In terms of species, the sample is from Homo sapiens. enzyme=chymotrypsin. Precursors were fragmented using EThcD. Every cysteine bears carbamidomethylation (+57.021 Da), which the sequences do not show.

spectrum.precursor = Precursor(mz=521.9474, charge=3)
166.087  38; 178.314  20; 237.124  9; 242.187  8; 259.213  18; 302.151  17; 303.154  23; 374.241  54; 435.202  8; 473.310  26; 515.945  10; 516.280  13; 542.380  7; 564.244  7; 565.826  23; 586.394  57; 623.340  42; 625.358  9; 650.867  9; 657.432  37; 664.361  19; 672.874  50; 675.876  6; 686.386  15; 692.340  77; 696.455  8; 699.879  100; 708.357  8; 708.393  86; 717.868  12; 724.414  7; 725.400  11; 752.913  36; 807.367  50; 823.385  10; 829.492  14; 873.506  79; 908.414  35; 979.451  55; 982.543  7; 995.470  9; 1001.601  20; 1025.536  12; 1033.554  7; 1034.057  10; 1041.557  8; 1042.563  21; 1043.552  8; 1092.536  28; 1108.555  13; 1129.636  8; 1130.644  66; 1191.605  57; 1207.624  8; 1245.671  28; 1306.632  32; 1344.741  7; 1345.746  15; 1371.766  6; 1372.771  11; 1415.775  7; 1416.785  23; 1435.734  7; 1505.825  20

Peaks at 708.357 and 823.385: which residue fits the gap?
The peaks are 115.028 apart, matching aspartate (D) with residue mass 115.027.

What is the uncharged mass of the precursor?
1562.820 Da, which is the difference m/z − 1.00728 multiplied by 3.

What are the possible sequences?
LKDVIATDKEDVAF
ID confidence: 99%

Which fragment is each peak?
166.087 y1; 237.124 y2; 708.357 y6; 823.385 y7; 995.470 y9; 1108.555 y10; 1207.624 y11; 435.202 z4; 564.244 z5; 692.340 z6; 807.367 z7; 908.414 z8; 979.451 z9; 1092.536 z10; 1191.605 z11; 1306.632 z12; 717.868 z13++; 242.187 b2; 664.361 b12++; 699.879 b13++; 259.213 c2; 374.241 c3; 473.310 c4; 586.394 c5; 657.432 c6; 873.506 c8; 1001.601 c9; 1130.644 c10; 565.826 c10++; 1245.671 c11; 623.340 c11++; 1344.741 c12; 672.874 c12++; 1415.775 c13; 708.393 c13++; 1435.734 z13+H; 1129.636 c10-H; 515.945 precursor-H2O+++; 516.280 precursor-H2O+++ iso1

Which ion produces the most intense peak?
The annotation at m/z 699.879 is b13++, which stands for the first 13 residues (LKDVIATDKEDVA), charge 2+.

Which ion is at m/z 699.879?
m/z 699.879: b13++, the first 13 residues (LKDVIATDKEDVA), charge 2+.